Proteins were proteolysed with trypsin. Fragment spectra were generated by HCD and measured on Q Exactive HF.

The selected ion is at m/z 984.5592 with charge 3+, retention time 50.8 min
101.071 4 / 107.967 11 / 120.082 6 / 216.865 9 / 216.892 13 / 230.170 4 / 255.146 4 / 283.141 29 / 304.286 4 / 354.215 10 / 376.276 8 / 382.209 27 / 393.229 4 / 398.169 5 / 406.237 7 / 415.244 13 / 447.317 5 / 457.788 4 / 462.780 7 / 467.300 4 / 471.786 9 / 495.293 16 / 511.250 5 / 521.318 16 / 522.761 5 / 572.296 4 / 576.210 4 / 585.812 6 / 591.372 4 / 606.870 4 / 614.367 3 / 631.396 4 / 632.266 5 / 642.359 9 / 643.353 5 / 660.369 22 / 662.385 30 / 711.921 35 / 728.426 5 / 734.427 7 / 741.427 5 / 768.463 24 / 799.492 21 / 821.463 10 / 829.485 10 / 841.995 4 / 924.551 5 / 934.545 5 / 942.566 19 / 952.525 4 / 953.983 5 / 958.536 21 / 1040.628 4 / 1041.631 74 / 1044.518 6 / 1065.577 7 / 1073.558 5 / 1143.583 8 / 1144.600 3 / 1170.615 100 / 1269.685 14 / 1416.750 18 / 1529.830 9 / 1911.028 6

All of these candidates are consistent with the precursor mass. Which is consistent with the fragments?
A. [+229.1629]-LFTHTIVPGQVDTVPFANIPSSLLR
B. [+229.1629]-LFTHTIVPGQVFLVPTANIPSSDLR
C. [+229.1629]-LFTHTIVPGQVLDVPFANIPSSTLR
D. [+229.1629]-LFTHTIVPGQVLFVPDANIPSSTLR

Option D, [+229.1629]-LFTHTIVPGQVLFVPDANIPSSTLR. A count of matched b and y ions gives 12 for A, 17 for B, 16 for C and 21 for D.

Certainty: 0.99
Annotated peaks:
| m/z | ion |
|---|---|
| 101.07 | immonium Q |
| 120.08 | immonium F |
| 230.17 | tag ion |
| 283.14 | int. PGQ |
| 382.21 | int. VPGQ |
| 398.17 | int. PDAN |
| 406.24 | b5-H2O++ |
| 415.24 | b5++ |
| 462.78 | b6-H2O++ |
| 471.79 | b6++ |
| 495.29 | int. PGQVL |
| 511.25 | int. PDANI |
| 521.32 | b7++ |
| 585.81 | y11++ |
| 591.37 | b3+ |
| 642.36 | y6-H2O+ |
| 660.37 | y6+ |
| 662.39 | b10++ |
| 711.92 | b11++ |
| 728.43 | b4+ |
| 768.46 | b12++ |
| 829.49 | b5+ |
| 842.00 | b13++ |
| 924.55 | b6-H2O+ |
| 942.57 | b6+ |
| 958.54 | y9+ |
| 1041.63 | b7+ |
| 1073.56 | y10+ |
| 1170.62 | y11+ |
| 1269.69 | y12+ |
| 1416.75 | y13+ |
| 1529.83 | y14+ |
| 1911.03 | y18+ |
Likely interfering peptide: [+229.1629]-AEGSDVANAVLDGADC[+57.0215]IMLSGETAK[+229.1629] (3+), giving y1+ 376.28, y2+ 447.32, y5+ 734.43, y6+ 821.46, y7+ 934.55, b9+ 1044.52, y8+ 1065.58, b10+ 1143.58